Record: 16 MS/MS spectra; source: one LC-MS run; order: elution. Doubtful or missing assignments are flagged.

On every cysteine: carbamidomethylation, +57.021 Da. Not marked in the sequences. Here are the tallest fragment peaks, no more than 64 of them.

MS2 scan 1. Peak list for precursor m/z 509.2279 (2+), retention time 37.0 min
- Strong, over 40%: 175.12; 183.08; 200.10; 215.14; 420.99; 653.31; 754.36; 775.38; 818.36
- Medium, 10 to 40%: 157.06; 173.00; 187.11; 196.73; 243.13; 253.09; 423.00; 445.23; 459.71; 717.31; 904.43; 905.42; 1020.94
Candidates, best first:
#1 AQTTM(ox)YMR (confidence 0.65)
#2 AQTTMYM(ox)R (confidence 0.25)
Observed mass: 1016.441 Da
Ion assignments under the best match: 175.12 [y1]; 183.08 [b2-NH3]; 200.10 [b2]; 717.31 [y5]; 754.36 [y6-CH4SO]; 818.36 [y6]

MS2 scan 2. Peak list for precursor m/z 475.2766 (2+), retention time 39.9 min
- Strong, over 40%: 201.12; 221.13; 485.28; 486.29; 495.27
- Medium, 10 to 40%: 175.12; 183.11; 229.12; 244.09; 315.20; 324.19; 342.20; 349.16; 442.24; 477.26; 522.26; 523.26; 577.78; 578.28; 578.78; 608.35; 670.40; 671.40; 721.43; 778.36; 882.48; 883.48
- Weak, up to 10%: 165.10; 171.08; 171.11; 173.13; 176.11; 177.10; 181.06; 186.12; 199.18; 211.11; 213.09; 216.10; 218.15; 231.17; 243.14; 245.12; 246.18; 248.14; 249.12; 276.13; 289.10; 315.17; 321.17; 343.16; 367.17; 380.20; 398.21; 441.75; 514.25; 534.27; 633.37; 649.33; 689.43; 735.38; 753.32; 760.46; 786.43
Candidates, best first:
#1 EVLLPGGHK (confidence 0.98)
PTMs: none | Observed mass: 948.539 Da
Ion assignments: 201.12 [a2]; 211.11 [b2-H2O]; 229.12 [b2]; 248.14 [y5^2+]; 324.19 [b3-H2O]; 342.20 [b3]; 349.16 [int. PGGH]; 495.27 [y5]; 608.35 [y6]; 721.43 [y7]

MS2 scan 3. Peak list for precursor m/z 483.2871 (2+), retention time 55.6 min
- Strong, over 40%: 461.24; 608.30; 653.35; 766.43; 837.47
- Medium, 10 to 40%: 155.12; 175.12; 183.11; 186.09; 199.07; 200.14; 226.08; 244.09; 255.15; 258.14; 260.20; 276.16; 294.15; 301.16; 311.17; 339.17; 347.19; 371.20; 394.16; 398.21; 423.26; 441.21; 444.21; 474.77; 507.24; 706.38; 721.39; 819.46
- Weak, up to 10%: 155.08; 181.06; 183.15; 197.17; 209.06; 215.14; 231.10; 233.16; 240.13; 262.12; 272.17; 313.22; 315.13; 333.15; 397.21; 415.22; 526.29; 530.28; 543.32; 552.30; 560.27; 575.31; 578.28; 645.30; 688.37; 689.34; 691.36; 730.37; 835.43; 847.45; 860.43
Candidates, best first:
#1 KAITEYLK (confidence 0.99)
PTMs: none | Observed mass: 964.560 Da
Ion assignments: 183.11 [b2-NH3]; 200.14 [b2]; 260.20 [y2]; 313.22 [b3]; 394.16 [int. TEY]; 415.22 [int. AITE]; 423.26 [y3]; 474.77 [p-NH3^2+]; 507.24 [int. ITEY]; 526.29 [b5-NH3]; 543.32 [b5]; 552.30 [y4]; 653.35 [y5]; 688.37 [b6-H2O]; 706.38 [b6]; 766.43 [y6]; 819.46 [b7]; 837.47 [y7]

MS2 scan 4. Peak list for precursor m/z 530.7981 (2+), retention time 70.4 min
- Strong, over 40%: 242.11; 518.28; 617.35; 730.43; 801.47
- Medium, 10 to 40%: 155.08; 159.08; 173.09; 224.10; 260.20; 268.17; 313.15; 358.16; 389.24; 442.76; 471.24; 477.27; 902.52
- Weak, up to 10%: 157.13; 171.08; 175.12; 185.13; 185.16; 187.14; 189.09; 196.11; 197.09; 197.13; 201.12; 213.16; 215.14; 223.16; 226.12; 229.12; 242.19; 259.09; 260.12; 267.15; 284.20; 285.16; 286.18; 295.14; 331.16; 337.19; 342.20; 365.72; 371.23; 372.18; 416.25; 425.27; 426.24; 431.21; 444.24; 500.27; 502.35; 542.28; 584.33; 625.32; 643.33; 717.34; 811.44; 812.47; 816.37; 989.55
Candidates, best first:
#1 ASTALVEEIK (confidence 0.99)
PTMs: none | Observed mass: 1059.582 Da
Ion assignments: 155.08 [int. TA-H2O]; 157.13 [int. AL-CO]; 159.08 [b2]; 171.08 [int. ST-H2O]; 173.09 [int. TA]; 185.13 [int. AL]; 185.16 [int. LV-CO]; 189.09 [int. ST]; 201.12 [int. VE-CO]; 213.16 [int. LV]; 229.12 [int. VE]; 242.11 [b3-H2O]; 242.19 [y2-H2O]; 259.09 [int. EE]; 260.12 [b3]; 260.20 [y2]; 268.17 [int. TAL-H2O]; 284.20 [int. ALV]; 286.18 [int. TAL]; 313.15 [b4-H2O]; 331.16 [b4]; 342.20 [int. LVE]; 358.16 [int. VEE]; 365.72 [y6^2+]; 371.23 [y3-H2O]; 372.18 [int. EEI]; 389.24 [y3]; 416.25 [a5]; 426.24 [b5-H2O]; 442.76 [y8-H2O^2+]; 444.24 [b5]; 471.24 [int. LVEE]; 500.27 [y4-H2O]; 518.28 [y4]; 617.35 [y5]; 730.43 [y6]; 801.47 [y7]; 902.52 [y8]; 989.55 [y9]

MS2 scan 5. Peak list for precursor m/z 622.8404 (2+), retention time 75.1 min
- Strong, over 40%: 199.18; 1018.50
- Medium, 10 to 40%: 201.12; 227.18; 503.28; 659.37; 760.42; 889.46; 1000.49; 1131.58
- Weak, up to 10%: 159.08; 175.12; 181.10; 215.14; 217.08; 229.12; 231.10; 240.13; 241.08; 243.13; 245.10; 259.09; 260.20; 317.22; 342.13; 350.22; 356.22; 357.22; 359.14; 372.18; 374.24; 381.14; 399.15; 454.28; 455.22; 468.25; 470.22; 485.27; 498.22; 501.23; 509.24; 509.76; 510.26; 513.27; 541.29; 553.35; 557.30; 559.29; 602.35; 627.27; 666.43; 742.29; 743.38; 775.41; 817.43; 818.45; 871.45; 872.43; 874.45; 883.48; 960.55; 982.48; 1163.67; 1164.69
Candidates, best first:
#1 IIEETGVENLK (confidence 0.99)
PTMs: none | Observed mass: 1243.666 Da
Ion assignments: 159.08 [int. TG]; 199.18 [a2]; 215.14 [int. IE-CO]; 227.18 [b2]; 231.10 [int. ET]; 241.08 [int. EE-H2O]; 243.13 [int. IE]; 259.09 [int. EE]; 260.20 [y2]; 356.22 [b3]; 357.22 [y3-NH3]; 372.18 [int. IEE]; 374.24 [y3]; 485.27 [y4-H2O]; 503.28 [y4]; 602.35 [y5]; 659.37 [y6]; 760.42 [y7]; 872.43 [y8-NH3]; 889.46 [y8]; 1000.49 [y9-H2O]; 1018.50 [y9]; 1131.58 [y10]
Apparently also in the isolation window: VEDTQKPTEGIIVHIGK (3+), giving 229.12 [b2]; 317.22 [y3]; 454.28 [y4]; 553.35 [y5]; 666.43 [y6]

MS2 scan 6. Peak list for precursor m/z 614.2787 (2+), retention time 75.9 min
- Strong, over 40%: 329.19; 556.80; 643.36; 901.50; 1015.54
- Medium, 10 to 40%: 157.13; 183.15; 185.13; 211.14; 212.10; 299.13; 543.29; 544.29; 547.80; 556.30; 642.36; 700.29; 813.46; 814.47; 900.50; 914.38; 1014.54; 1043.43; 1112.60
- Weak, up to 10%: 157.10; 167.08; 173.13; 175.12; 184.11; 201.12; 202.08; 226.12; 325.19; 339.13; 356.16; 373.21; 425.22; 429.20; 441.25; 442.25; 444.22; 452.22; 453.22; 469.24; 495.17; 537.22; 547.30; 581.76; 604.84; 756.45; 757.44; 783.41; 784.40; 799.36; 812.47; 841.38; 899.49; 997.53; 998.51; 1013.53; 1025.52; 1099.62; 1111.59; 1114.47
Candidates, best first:
#1 LAEDVYMCAR (confidence 0.90)
PTMs: only the fixed ones | Observed mass: 1226.543 Da
Ion assignments: 157.13 [a2]; 175.12 [y1]; 185.13 [b2]; 429.20 [b4]; 537.22 [y4]; 700.29 [y5]; 799.36 [y6]; 914.38 [y7]; 1043.43 [y8]; 1114.47 [y9]

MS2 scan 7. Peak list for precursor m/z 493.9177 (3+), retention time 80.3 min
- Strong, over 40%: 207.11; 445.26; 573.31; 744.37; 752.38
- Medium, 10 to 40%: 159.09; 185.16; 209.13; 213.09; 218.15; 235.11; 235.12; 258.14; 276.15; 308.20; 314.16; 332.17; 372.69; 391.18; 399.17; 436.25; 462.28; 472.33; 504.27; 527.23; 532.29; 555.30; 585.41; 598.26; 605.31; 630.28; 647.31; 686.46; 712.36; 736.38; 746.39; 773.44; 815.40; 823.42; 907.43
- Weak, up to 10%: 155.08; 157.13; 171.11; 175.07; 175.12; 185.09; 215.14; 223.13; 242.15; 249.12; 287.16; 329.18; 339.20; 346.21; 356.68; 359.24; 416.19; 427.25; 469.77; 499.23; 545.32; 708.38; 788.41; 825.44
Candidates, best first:
#1 HPPIQYPDWQAK (confidence 0.99)
PTMs: none | Observed mass: 1478.731 Da
Ion assignments: 159.09 [imm W]; 185.09 [int. PD-CO]; 213.09 [int. PD]; 218.15 [y2]; 223.13 [b4^2+]; 235.12 [b2]; 242.15 [int. IQ]; 287.16 [b5^2+]; 308.20 [int. PPI]; 314.16 [b3-H2O]; 329.18 [y3-NH3]; 332.17 [b3]; 339.20 [int. PIQ]; 346.21 [y3]; 372.69 [y6^2+]; 399.17 [int. PDW]; 427.25 [b4-H2O]; 436.25 [int. PPIQ]; 445.26 [b4]; 527.23 [int. PDWQ]; 532.29 [y4]; 545.32 [a5]; 555.30 [b5-H2O]; 573.31 [b5]; 598.26 [int. PDWQA]; 647.31 [y5]; 708.38 [a6]; 736.38 [b6]; 744.37 [y6]; 907.43 [y7]
Apparently also in the isolation window: YAFTIDEK (2+), giving 235.11 [b2]; 276.15 [y2]; 391.18 [y3]; 504.27 [y4]; 605.31 [y5]; 752.38 [y6]; 823.42 [y7]

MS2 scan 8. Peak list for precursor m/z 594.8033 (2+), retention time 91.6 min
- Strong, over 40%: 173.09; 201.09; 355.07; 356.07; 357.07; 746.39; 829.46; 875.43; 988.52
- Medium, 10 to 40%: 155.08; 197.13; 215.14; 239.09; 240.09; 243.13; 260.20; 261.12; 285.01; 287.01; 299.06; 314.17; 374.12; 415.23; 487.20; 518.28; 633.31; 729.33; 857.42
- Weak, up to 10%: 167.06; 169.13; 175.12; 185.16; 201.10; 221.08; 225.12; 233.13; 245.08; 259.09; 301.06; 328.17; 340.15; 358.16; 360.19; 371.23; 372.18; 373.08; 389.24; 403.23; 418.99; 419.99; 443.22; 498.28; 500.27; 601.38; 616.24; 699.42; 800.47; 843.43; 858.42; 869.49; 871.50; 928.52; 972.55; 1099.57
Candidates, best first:
#1 AEIELDEELK (confidence 0.99)
PTMs: none | Observed mass: 1187.592 Da
Ion assignments: 173.09 [a2]; 201.09 [b2]; 215.14 [int. EI-CO]; 225.12 [int. EI-H2O]; 243.13 [int. EI]; 245.08 [int. DE]; 259.09 [int. EE]; 260.20 [y2]; 314.17 [b3]; 340.15 [int. ELD-H2O]; 358.16 [int. ELD]; 371.23 [y3-H2O]; 372.18 [int. EIE]; 374.12 [int. DEE]; 389.24 [y3]; 443.22 [b4]; 487.20 [int. ELDE]; 500.27 [y4-H2O]; 518.28 [y4]; 633.31 [y5]; 746.39 [y6]; 857.42 [y7-H2O]; 858.42 [y7-NH3]; 875.43 [y7]; 988.52 [y8]

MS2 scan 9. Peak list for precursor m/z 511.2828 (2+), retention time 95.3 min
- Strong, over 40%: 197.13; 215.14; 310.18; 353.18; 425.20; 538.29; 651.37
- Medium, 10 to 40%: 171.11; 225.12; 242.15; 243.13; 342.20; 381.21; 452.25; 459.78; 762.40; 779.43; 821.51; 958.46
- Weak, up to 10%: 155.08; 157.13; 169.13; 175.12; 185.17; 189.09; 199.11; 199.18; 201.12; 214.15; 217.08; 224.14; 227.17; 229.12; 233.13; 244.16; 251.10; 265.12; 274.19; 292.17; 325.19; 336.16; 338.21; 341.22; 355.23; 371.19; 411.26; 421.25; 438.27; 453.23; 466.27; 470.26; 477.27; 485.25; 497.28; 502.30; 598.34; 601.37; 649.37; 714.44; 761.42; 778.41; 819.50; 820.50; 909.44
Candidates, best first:
#1 ELQLIDYK (confidence 0.99)
PTMs: none | Observed mass: 1020.551 Da
Ion assignments: 199.18 [int. LI-CO]; 201.12 [int. ID-CO]; 214.15 [int. LQ-CO]; 215.14 [a2]; 225.12 [b2-H2O]; 227.17 [int. LI]; 229.12 [int. ID]; 242.15 [int. LQ]; 243.13 [b2]; 292.17 [y2-H2O]; 310.18 [y2]; 342.20 [int. LID]; 353.18 [b3-H2O]; 355.23 [int. LQL]; 371.19 [b3]; 381.21 [y6-H2O^2+]; 425.20 [y3]; 466.27 [b4-H2O]; 470.26 [int. QLID]; 538.29 [y4]; 651.37 [y5]; 761.42 [y6-H2O]; 762.40 [y6-NH3]; 779.43 [y6]

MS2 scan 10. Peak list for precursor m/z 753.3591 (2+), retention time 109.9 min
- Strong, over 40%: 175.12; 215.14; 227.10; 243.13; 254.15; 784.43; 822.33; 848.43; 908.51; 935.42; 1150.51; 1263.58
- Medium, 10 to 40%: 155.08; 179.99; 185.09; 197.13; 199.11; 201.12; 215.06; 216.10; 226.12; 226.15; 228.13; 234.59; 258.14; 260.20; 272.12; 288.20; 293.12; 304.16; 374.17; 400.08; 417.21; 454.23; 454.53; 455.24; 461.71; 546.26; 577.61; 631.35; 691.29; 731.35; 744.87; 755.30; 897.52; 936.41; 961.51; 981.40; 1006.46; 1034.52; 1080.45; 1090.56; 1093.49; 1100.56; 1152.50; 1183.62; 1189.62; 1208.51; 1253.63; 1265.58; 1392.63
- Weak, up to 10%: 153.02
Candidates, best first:
#1 IELGSAIMEEEER (confidence 0.99)
PTMs: none | Observed mass: 1504.704 Da
Ion assignments: 175.12 [y1]; 215.14 [a2]; 216.10 [int. GSA]; 243.13 [b2]; 258.14 [int. LGS]; 304.16 [y2]; 691.29 [y5]; 822.33 [y6]; 935.42 [y7]; 1006.46 [y8]; 1093.49 [y9]; 1150.51 [y10]; 1263.58 [y11]; 1392.63 [y12]

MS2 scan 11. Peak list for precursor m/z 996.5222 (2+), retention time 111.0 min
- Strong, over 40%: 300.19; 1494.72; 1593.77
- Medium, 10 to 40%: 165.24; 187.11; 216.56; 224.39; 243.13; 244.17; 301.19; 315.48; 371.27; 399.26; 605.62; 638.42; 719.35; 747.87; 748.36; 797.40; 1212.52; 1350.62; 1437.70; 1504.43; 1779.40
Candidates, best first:
#1 SVIVVGPELQMHQCGLPK (confidence 0.90)
PTMs: only the fixed ones | Observed mass: 1991.030 Da
Ion assignments: 187.11 [b2]; 243.13 [int. EL]; 244.17 [y2]; 300.19 [b3]; 371.27 [a4]; 399.26 [b4]; 719.35 [y12^2+]; 747.87 [y13^2+]; 748.36 [y13^2+ 13C]; 797.40 [y14^2+]; 1437.70 [y12]; 1494.72 [y13]; 1593.77 [y14]

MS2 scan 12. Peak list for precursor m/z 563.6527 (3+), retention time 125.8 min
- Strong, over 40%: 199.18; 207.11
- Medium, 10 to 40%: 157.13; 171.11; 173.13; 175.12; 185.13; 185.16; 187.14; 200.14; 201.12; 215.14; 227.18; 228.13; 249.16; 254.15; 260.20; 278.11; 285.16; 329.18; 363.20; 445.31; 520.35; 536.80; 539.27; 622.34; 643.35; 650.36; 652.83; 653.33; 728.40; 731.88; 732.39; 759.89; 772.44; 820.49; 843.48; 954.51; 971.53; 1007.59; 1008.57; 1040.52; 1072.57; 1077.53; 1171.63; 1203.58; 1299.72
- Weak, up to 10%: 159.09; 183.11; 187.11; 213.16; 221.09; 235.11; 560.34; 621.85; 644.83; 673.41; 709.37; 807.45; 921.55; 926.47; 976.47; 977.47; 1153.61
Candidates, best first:
#1 ILYGGLTQAHDFLIK (confidence 0.99)
PTMs: none | Observed mass: 1687.936 Da
Ion assignments: 187.14 [y3^2+]; 199.18 [a2]; 227.18 [b2]; 228.13 [int. GGL]; 260.20 [y2]; 278.11 [int. YGG]; 329.18 [int. GGLT]; 520.35 [y4]; 536.80 [y9^2+]; 621.85 [y11^2+]; 622.34 [y11^2+ 13C]; 650.36 [y12^2+]; 731.88 [y13^2+]; 732.39 [y13^2+ 13C]; 772.44 [y6]; 843.48 [y7]; 954.51 [y8-NH3]; 971.53 [y8]; 1072.57 [y9]; 1299.72 [y12]

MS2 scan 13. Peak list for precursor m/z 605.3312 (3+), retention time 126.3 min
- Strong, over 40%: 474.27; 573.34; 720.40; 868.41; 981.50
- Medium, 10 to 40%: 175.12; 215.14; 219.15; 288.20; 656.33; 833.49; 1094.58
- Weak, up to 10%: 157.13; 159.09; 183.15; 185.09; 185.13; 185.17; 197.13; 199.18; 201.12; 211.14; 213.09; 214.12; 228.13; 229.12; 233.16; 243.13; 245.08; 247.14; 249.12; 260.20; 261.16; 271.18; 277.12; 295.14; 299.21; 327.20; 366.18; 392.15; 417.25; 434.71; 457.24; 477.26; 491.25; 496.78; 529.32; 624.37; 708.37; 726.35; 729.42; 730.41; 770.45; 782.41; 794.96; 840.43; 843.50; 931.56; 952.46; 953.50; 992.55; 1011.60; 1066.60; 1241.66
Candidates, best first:
#1 AALREDPDIIFVGEIR (confidence 0.99)
PTMs: none | Observed mass: 1812.972 Da
Ion assignments: 157.13 [int. AL-CO]; 175.12 [y1]; 185.09 [int. DP-CO]; 185.13 [int. AL]; 201.12 [int. DI-CO]; 213.09 [int. DP]; 215.14 [int. EI-CO]; 219.15 [int. FV-CO]; 229.12 [int. DI]; 233.16 [int. IF-CO]; 243.13 [int. EI]; 245.08 [int. ED]; 247.14 [int. FV]; 261.16 [int. IF]; 271.18 [y2-NH3]; 288.20 [y2]; 417.25 [y3]; 434.71 [b8^2+]; 457.24 [y4-NH3]; 474.27 [y4]; 491.25 [b9^2+]; 573.34 [y5]; 656.33 [b6]; 720.40 [y6]; 833.49 [y7]; 868.41 [b8]; 953.50 [a9]; 981.50 [b9]; 1094.58 [b10]; 1241.66 [b11]

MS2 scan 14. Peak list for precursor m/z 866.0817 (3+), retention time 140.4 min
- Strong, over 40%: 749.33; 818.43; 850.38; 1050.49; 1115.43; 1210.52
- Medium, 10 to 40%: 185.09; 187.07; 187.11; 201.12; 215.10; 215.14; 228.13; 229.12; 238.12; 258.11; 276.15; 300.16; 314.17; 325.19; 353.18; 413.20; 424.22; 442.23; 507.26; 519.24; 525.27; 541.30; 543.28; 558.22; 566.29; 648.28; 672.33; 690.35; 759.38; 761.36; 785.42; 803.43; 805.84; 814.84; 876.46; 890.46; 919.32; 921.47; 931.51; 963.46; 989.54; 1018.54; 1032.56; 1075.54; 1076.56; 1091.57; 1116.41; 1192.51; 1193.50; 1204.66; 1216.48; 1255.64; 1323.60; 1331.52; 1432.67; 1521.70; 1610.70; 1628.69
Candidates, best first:
#1 EGALATFLSGAGPTICSLTTENEEK (confidence 0.90)
PTMs: only the fixed ones | Observed mass: 2595.223 Da
Ion assignments: 187.07 [b2]; 201.12 [int. LS]; 215.14 [int. TI]; 258.11 [b3]; 276.15 [y2]; 353.18 [b4-H2O]; 424.22 [b5-H2O]; 442.23 [b5]; 519.24 [y4]; 525.27 [b6-H2O]; 543.28 [b6]; 648.28 [y5]; 672.33 [b7-H2O]; 690.35 [b7]; 749.33 [y6]; 761.36 [y13^2+]; 785.42 [b8-H2O]; 803.43 [b8]; 850.38 [y7]; 890.46 [b9]; 963.46 [y8]; 1050.49 [y9]; 1075.54 [b12]; 1192.51 [y10-H2O]; 1193.50 [y10-NH3]; 1210.52 [y10]; 1255.64 [b14-H2O]; 1323.60 [y11]; 1521.70 [y13]

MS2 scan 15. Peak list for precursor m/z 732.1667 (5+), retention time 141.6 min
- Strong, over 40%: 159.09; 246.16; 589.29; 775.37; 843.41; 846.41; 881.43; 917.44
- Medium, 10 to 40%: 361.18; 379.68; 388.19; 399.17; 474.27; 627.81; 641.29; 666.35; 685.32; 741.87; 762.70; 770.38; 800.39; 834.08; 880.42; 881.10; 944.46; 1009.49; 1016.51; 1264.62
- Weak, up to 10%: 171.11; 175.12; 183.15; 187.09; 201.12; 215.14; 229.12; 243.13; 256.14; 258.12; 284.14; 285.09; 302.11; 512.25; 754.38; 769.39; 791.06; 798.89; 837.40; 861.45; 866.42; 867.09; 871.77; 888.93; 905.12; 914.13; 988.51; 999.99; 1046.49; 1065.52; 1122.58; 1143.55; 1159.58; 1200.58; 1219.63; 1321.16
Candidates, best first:
#1 KGTVDVSGLMHEDIGGYKPWDIEIVAAWDIDAR (confidence 0.99)
PTMs: none | Observed mass: 3655.797 Da
Ion assignments: 159.09 [imm W]; 171.11 [int. GL]; 175.12 [y1]; 201.12 [int. TV]; 215.14 [int. IE-CO]; 243.13 [int. IE]; 246.16 [y2]; 256.14 [int. PW-CO]; 258.12 [int. AW]; 284.14 [int. PW]; 302.11 [int. WD]; 361.18 [y3]; 379.68 [y6-NH3^2+]; 388.19 [y6^2+]; 399.17 [int. PWD]; 474.27 [y4]; 512.25 [int. PWDI]; 589.29 [y5]; 627.81 [b12^2+]; 685.32 [b13^2+]; 741.87 [b14^2+]; 754.38 [int. PWDIEI]; 762.70 [b21^3+]; 770.38 [b15^2+]; 775.37 [y6]; 798.89 [b16^2+]; 800.39 [b22^3+]; 843.41 [b23^3+]; 846.41 [y7]; 880.42 [b17^2+]; 881.10 [b24^3+]; 881.43 [b24^3+ 13C]; 914.13 [b25^3+]; 917.44 [y8]; 944.46 [b18^2+]; 988.51 [b10]; 1016.51 [y9]; 1143.55 [b21^2+]; 1264.62 [b23^2+]; 1321.16 [b24^2+]

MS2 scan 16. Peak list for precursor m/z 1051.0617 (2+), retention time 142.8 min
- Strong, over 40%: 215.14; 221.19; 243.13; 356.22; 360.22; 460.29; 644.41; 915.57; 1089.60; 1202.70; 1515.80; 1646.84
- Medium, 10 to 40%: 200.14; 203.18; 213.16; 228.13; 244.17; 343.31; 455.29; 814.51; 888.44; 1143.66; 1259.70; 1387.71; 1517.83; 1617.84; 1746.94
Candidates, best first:
#1 EIIVMGAEDDLTGLAIALTR (confidence 0.90)
PTMs: none | Observed mass: 2100.109 Da
Ion assignments: 213.16 [int. IV]; 215.14 [a2]; 243.13 [b2]; 356.22 [b3]; 455.29 [b4]; 460.29 [y4]; 644.41 [y6]; 814.51 [y8]; 915.57 [y9]; 1143.66 [y11]; 1515.80 [y15]; 1646.84 [y16]

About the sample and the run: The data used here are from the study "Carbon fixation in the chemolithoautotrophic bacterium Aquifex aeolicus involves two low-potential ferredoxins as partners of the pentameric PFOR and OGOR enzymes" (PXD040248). The sample analysed here came from Aquifex aeolicus. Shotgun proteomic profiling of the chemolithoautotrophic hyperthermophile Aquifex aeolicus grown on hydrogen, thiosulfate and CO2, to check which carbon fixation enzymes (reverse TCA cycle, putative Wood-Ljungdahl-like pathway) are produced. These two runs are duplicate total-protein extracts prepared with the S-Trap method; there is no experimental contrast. Sample details: strain: VF5; material: cells; medium: SME mineral medium with thiosulfate under H2/CO2; time: late exponential phase; extract: total protein extract (5% SDS), S-Trap digestion. The digestion used trypsin. Fragment spectra were generated by HCD and measured on Q Exactive.